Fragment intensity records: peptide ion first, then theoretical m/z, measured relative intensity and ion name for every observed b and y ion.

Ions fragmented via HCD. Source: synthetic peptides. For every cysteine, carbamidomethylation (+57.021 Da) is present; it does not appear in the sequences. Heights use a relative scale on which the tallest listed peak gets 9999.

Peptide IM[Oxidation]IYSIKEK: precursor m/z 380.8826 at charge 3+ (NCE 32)
m/z 147.113 intensidad 9833 <y_1>
m/z 261.127 intensidad 7211 <b_2>
m/z 276.155 intensidad 6064 <y_2>
m/z 374.211 intensidad 1803 <b_3>
m/z 384.219 intensidad 2131 <y_6++>
m/z 404.250 intensidad 9018 <y_3>
m/z 517.334 intensidad 2951 <y_4>
m/z 604.366 intensidad 9018 <y_5>
m/z 767.430 intensidad 9999 <y_6>

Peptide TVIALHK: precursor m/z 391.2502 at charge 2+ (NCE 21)
m/z 147.113 intensidad 200 <y_1>
m/z 201.123 intensidad 4299 <b_2>
m/z 284.172 intensidad 500 <y_2>
m/z 291.192 intensidad 800 <y_5++>
m/z 314.207 intensidad 300 <b_3>
m/z 340.726 intensidad 400 <y_6++>
m/z 385.245 intensidad 100 <b_4>
m/z 397.256 intensidad 400 <y_3>
m/z 468.293 intensidad 1700 <y_4>
m/z 581.377 intensidad 9999 <y_5>
m/z 635.388 intensidad 100 <b_6>
m/z 680.445 intensidad 200 <y_6>

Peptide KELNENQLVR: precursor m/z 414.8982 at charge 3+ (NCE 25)
m/z 175.119 intensidad 3401 <y_1>
m/z 194.139 intensidad 200 <y_3++>
m/z 243.140 intensidad 200 <b_4++>
m/z 258.145 intensidad 400 <b_2>
m/z 258.169 intensidad 200 <y_4++>
m/z 274.187 intensidad 9999 <y_2>
m/z 307.661 intensidad 400 <b_5++>
m/z 315.190 intensidad 300 <y_5++>
m/z 364.682 intensidad 1400 <b_6++>
m/z 371.229 intensidad 2199 <b_3>
m/z 387.271 intensidad 7099 <y_3>
m/z 428.712 intensidad 1100 <b_7++>
m/z 485.272 intensidad 1600 <b_4>
m/z 515.330 intensidad 3501 <y_4>
m/z 614.314 intensidad 2099 <b_5>
m/z 629.373 intensidad 1200 <y_5>
m/z 728.357 intensidad 1000 <b_6>
m/z 856.416 intensidad 700 <b_7>

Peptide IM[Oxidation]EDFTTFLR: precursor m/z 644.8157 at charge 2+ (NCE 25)
m/z 175.119 intensidad 700 <y_1>
m/z 261.127 intensidad 3899 <b_2>
m/z 288.203 intensidad 600 <y_2>
m/z 390.169 intensidad 800 <b_3>
m/z 435.271 intensidad 500 <y_3>
m/z 505.196 intensidad 1100 <b_4>
m/z 536.319 intensidad 1400 <y_4>
m/z 588.274 intensidad 4499 <y_9++>
m/z 637.367 intensidad 1700 <y_5>
m/z 652.265 intensidad 500 <b_5>
m/z 784.435 intensidad 2099 <y_6>
m/z 899.462 intensidad 2800 <y_7>
m/z 1028.505 intensidad 9999 <y_8>
m/z 1175.540 intensidad 600 <y_9>

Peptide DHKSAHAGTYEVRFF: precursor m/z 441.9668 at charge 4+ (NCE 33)
m/z 166.086 intensidad 4648 <y_1>
m/z 253.093 intensidad 6762 <b_2>
m/z 284.666 intensidad 282 <y_4++>
m/z 313.155 intensidad 1549 <y_2>
m/z 338.662 intensidad 1267 <b_6++>
m/z 374.180 intensidad 1549 <b_7++>
m/z 381.188 intensidad 282 <b_3>
m/z 402.691 intensidad 2394 <b_8++>
m/z 430.719 intensidad 986 <y_6++>
m/z 453.215 intensidad 6337 <b_9++>
m/z 468.220 intensidad 282 <b_4>
m/z 469.256 intensidad 7885 <y_3>
m/z 484.904 intensidad 986 <b_13+++>
m/z 534.747 intensidad 1831 <b_10++>
m/z 539.257 intensidad 141 <b_5>
m/z 568.324 intensidad 9999 <y_4>
m/z 599.268 intensidad 704 <b_11++>
m/z 676.316 intensidad 282 <b_6>
m/z 697.367 intensidad 2956 <y_5>

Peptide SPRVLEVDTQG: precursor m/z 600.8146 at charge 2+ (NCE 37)
m/z 185.092 intensidad 200 <b_2>
m/z 204.098 intensidad 1800 <y_2>
m/z 305.146 intensidad 300 <y_3>
m/z 341.193 intensidad 800 <b_3>
m/z 341.698 intensidad 700 <b_6++>
m/z 440.262 intensidad 1000 <b_4>
m/z 448.745 intensidad 200 <b_8++>
m/z 499.269 intensidad 400 <b_9++>
m/z 553.346 intensidad 1899 <b_5>
m/z 682.388 intensidad 9999 <b_6>
m/z 781.457 intensidad 3100 <b_7>
m/z 896.484 intensidad 9101 <b_8>
m/z 997.531 intensidad 1200 <b_9>

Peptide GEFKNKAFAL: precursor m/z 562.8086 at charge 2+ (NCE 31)
m/z 132.102 intensidad 6401 <y_1>
m/z 187.071 intensidad 9999 <b_2>
m/z 203.139 intensidad 9398 <y_2>
m/z 334.140 intensidad 1200 <b_3>
m/z 350.207 intensidad 1100 <y_3>
m/z 388.208 intensidad 2900 <b_7++>
m/z 396.242 intensidad 2400 <y_7++>
m/z 461.743 intensidad 3999 <b_8++>
m/z 462.235 intensidad 2600 <b_4>
m/z 469.777 intensidad 8398 <y_8++>
m/z 497.261 intensidad 2900 <b_9++>
m/z 549.340 intensidad 2300 <y_5>
m/z 576.278 intensidad 1999 <b_5>
m/z 663.382 intensidad 6000 <y_6>
m/z 704.373 intensidad 1899 <b_6>
m/z 775.410 intensidad 6699 <b_7>
m/z 791.477 intensidad 6401 <y_7>
m/z 922.478 intensidad 4199 <b_8>
m/z 938.546 intensidad 3401 <y_8>
m/z 993.515 intensidad 1899 <b_9>

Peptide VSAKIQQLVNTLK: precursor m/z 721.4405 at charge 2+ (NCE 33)
m/z 147.113 intensidad 4299 <y_1>
m/z 187.108 intensidad 1500 <b_2>
m/z 258.145 intensidad 300 <b_3>
m/z 260.197 intensidad 3000 <y_2>
m/z 361.245 intensidad 2700 <y_3>
m/z 378.224 intensidad 300 <b_7++>
m/z 386.240 intensidad 3601 <b_4>
m/z 434.766 intensidad 900 <b_8++>
m/z 475.287 intensidad 5200 <y_4>
m/z 484.300 intensidad 600 <b_9++>
m/z 499.324 intensidad 6201 <b_5>
m/z 541.322 intensidad 800 <b_10++>
m/z 574.356 intensidad 3899 <y_5>
m/z 591.846 intensidad 1300 <b_11++>
m/z 592.872 intensidad 4599 <y_10++>
m/z 627.382 intensidad 1500 <b_6>
m/z 628.390 intensidad 3999 <y_11++>
m/z 671.906 intensidad 4099 <y_12++>
m/z 687.440 intensidad 2900 <y_6>
m/z 755.441 intensidad 1800 <b_7>
m/z 815.499 intensidad 4299 <y_7>
m/z 868.525 intensidad 2199 <b_8>
m/z 943.557 intensidad 9799 <y_8>
m/z 967.594 intensidad 1700 <b_9>
m/z 1056.641 intensidad 9999 <y_9>
m/z 1081.636 intensidad 700 <b_10>
m/z 1182.684 intensidad 300 <b_11>
m/z 1184.736 intensidad 1100 <y_10>
m/z 1255.773 intensidad 300 <y_11>
m/z 1342.805 intensidad 200 <y_12>

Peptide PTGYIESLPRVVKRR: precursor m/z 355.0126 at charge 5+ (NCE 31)
m/z 175.119 intensidad 5185 <y_1>
m/z 199.108 intensidad 2778 <b_2>
m/z 230.161 intensidad 185 <y_3++>
m/z 256.129 intensidad 5185 <b_3>
m/z 279.695 intensidad 185 <y_4++>
m/z 304.207 intensidad 3332 <y_7+++>
m/z 329.230 intensidad 555 <y_5++>
m/z 331.220 intensidad 370 <y_2>
m/z 341.901 intensidad 1111 <y_8+++>
m/z 370.912 intensidad 9999 <y_9+++>
m/z 413.926 intensidad 9628 <y_10+++>
m/z 419.193 intensidad 6293 <b_4>
m/z 455.806 intensidad 4443 <y_7++>
m/z 459.315 intensidad 370 <y_3>
m/z 512.349 intensidad 926 <y_8++>
m/z 532.277 intensidad 555 <b_5>
m/z 555.865 intensidad 2037 <y_9++>
m/z 620.386 intensidad 370 <y_10++>

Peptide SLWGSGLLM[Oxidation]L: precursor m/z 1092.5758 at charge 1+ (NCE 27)
m/z 201.123 intensidad 1000 <b_2>
m/z 279.137 intensidad 7699 <y_2>
m/z 392.221 intensidad 7597 <y_3>
m/z 444.224 intensidad 1999 <b_4>
m/z 505.305 intensidad 1400 <y_4>
m/z 562.327 intensidad 2099 <y_5>
m/z 588.278 intensidad 3701 <b_6>
m/z 649.359 intensidad 2900 <y_6>
m/z 701.362 intensidad 9999 <b_7>
m/z 706.380 intensidad 6000 <y_7>
m/z 814.446 intensidad 7099 <b_8>
m/z 892.460 intensidad 9599 <y_8>

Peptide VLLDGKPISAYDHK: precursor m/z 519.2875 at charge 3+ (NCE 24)
m/z 213.160 intensidad 3100 <b_2>
m/z 284.172 intensidad 800 <y_2>
m/z 326.244 intensidad 200 <b_3>
m/z 465.738 intensidad 200 <y_8++>
m/z 558.296 intensidad 1100 <y_10++>
m/z 562.262 intensidad 100 <y_4>
m/z 615.809 intensidad 2199 <y_11++>
m/z 672.351 intensidad 9999 <y_12++>
m/z 720.331 intensidad 300 <y_6>
m/z 728.893 intensidad 1600 <y_13++>
m/z 930.468 intensidad 1000 <y_8>

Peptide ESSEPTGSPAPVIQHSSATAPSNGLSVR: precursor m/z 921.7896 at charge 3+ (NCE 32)
m/z 175.119 intensidad 930 <y_1>
m/z 217.082 intensidad 3257 <b_2>
m/z 304.114 intensidad 1163 <b_3>
m/z 361.219 intensidad 581 <y_3>
m/z 415.230 intensidad 581 <y_8++>
m/z 433.157 intensidad 930 <b_4>
m/z 474.303 intensidad 233 <y_4>
m/z 531.325 intensidad 465 <y_5>
m/z 645.368 intensidad 465 <y_6>
m/z 688.278 intensidad 233 <b_7>
m/z 692.352 intensidad 1163 <y_14++>
m/z 732.400 intensidad 581 <y_7>
m/z 756.382 intensidad 581 <y_15++>
m/z 775.310 intensidad 698 <b_8>
m/z 812.924 intensidad 1047 <y_16++>
m/z 829.453 intensidad 6977 <y_8>
m/z 862.458 intensidad 233 <y_17++>
m/z 900.490 intensidad 2209 <y_9>
m/z 910.984 intensidad 6977 <y_18++>
m/z 946.503 intensidad 1163 <y_19++>
m/z 995.029 intensidad 9999 <y_20++>
m/z 1001.537 intensidad 2907 <y_10>
m/z 1038.545 intensidad 1744 <y_21++>
m/z 1067.056 intensidad 3603 <y_22++>
m/z 1072.575 intensidad 1744 <y_11>
m/z 1117.580 intensidad 2441 <y_23++>
m/z 1159.607 intensidad 2673 <y_12>
m/z 1166.106 intensidad 9418 <y_24++>
m/z 1230.628 intensidad 233 <y_25++>
m/z 1246.639 intensidad 4187 <y_13>
m/z 1274.144 intensidad 233 <y_26++>
m/z 1383.698 intensidad 3257 <y_14>
m/z 1511.756 intensidad 2441 <y_15>
m/z 1624.840 intensidad 930 <y_16>